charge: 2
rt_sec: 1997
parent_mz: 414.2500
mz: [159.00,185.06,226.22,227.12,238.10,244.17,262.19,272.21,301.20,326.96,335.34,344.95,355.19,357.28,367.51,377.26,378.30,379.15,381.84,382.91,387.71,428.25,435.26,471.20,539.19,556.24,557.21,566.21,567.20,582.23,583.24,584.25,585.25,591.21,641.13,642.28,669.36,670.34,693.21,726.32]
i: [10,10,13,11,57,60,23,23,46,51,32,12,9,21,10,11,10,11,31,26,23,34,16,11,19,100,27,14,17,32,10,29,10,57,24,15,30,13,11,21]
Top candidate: TGIQALPK 99%
PTMs: none; Monoisotopic mass: 826.4913 Da; Precursor mass error: -7.0 ppm; Protein match: Glutamate / aspartate ABC transporter-permease subunit (gltJ, Q88NY3); Residues: 132-139; Neutral mass: 826.485 Da
Peak annotations:
| m/z | ion |
|---|---|
| 357.28 | y3 |
| 428.25 | y4 |
| 556.24 | y5 |
| 669.36 | y6 |
| 335.34 | y6^2+ |
| 726.32 | y7 |
| 159.00 | b2 |
| 272.21 | b3 |
| 471.20 | b5 |
| 584.25 | b6 |
| 566.21 | b6-H2O |
| 567.20 | b6-NH3 |
| 244.17 | y2 or a3 |
| 557.21 | y5 isotope |
| 585.25 | b6 isotope |
| 670.34 | y6 isotope |

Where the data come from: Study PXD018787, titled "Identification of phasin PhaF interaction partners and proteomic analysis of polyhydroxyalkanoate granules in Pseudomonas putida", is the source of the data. The specimen is from Pseudomonas putida KT2440. Conditions of this sample: strain: KT2440; material: PHA granules; medium: M63 nitrogen-limited minimal medium with 15 mM sodium octanoate; time: 24 hours; extract: glycerol gradient granule isolation. Digestion was done with trypsin. Acquired on LTQ Orbitrap Velos with CID. Expect fragment mass errors of up to 0.5 m/z.